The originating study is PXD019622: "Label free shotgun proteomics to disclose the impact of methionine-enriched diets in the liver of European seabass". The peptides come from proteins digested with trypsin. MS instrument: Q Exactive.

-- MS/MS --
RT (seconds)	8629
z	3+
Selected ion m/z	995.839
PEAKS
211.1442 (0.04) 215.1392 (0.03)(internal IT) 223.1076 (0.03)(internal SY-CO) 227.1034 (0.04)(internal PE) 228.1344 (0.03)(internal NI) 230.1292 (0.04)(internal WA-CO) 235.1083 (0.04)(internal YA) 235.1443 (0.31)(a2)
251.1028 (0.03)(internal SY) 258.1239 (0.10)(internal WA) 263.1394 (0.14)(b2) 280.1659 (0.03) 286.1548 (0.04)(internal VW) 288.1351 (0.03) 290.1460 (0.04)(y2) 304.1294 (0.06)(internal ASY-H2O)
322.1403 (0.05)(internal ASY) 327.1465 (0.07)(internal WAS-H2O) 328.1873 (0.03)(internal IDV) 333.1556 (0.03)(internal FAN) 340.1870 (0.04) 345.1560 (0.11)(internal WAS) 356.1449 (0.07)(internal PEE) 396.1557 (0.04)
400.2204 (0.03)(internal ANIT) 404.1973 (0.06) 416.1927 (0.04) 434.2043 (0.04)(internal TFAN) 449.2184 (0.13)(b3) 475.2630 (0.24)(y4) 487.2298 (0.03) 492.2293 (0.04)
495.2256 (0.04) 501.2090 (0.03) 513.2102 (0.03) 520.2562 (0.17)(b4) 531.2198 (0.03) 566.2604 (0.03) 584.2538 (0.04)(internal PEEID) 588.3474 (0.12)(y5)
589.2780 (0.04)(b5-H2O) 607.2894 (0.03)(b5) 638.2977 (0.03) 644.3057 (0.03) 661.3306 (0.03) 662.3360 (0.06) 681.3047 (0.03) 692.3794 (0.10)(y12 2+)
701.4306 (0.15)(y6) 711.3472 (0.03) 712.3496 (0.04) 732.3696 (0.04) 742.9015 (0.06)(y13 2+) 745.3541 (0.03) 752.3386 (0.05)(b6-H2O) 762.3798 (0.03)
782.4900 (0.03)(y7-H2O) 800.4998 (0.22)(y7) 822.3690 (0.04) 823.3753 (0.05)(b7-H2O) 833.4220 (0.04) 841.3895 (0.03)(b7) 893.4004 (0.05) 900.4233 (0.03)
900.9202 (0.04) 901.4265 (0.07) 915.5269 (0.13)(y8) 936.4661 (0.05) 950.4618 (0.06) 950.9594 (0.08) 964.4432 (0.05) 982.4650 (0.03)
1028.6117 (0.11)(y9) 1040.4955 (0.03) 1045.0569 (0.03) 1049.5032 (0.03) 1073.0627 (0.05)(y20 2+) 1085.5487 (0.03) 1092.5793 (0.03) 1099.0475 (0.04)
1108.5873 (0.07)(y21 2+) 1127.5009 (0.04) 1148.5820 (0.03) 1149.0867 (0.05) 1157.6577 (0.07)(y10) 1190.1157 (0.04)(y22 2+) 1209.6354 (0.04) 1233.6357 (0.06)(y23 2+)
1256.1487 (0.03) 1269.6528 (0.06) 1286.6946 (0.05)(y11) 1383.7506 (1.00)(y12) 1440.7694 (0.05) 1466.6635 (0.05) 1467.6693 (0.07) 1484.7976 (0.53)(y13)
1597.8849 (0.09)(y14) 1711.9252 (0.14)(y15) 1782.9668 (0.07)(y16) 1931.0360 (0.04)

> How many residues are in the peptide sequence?
A total of 27 residues.

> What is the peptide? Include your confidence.
YVWASYAGGTFANITPEEIDVLIGKDR
Chance of being right: 99%
Competing matches: none in contention

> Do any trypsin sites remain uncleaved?
1, C-terminal to K25.

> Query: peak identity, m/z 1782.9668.
m/z 1782.9668 is due to y16, that is, the last 16 residues (ANITPEEIDVLIGKDR), charge 1+.

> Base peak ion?
m/z 1383.7506 = y12; the last 12 residues (PEEIDVLIGKDR), charge 1+.

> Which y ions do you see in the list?
y2, y4, y5, y6, y7, y8, y9, y10, y11, y12, y13, y14, y15, y16, y20, y21, y22 and y23.